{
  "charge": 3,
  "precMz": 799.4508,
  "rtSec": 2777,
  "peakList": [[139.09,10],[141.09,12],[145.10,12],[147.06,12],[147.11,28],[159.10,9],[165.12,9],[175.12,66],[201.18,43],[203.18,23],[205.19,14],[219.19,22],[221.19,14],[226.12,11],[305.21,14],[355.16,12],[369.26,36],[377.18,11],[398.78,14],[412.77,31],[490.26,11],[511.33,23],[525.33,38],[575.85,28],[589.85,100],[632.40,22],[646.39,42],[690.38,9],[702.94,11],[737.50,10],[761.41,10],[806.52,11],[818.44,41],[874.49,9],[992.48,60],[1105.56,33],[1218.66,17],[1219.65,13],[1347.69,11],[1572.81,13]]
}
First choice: [+304.2054]-K[+304.2054]SPQELLC[+71.0371]GASLLSDR (prob. 0.65); or [+304.2054]-K[+304.2054]SPQELLC[+71.0371]GASLISDR (prob. 0.25)
The sequence fits with Ile and with Leu.
Assignments for the first candidate: 175.12 [y1], 226.12 [internal PQ], 355.16 [internal PQE], 369.26 [b1 2+], 377.18 [y3], 412.77 [b2 2+], 490.26 [y4], 525.33 [b4 2+], 589.85 [b5 2+], 646.39 [b6 2+], 690.38 [y6], 702.94 [b7 2+], 737.50 [b1], 761.41 [y7], 806.52 [b2-H2O], 818.44 [y8], 992.48 [y9], 1105.56 [y10], 1218.66 [y11], 1347.69 [y12], 1572.81 [y14]

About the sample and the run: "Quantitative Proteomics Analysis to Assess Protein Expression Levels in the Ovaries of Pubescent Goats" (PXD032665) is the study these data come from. The biological source of the sample is Capra hircus. Conditions of this sample: strain: Anhui white goat; material: ovary; itraq mix: prepubertal and pubertal ovaries. Enzyme used for proteolysis: trypsin. Measurements were performed with Q Exactive HF as the instrument.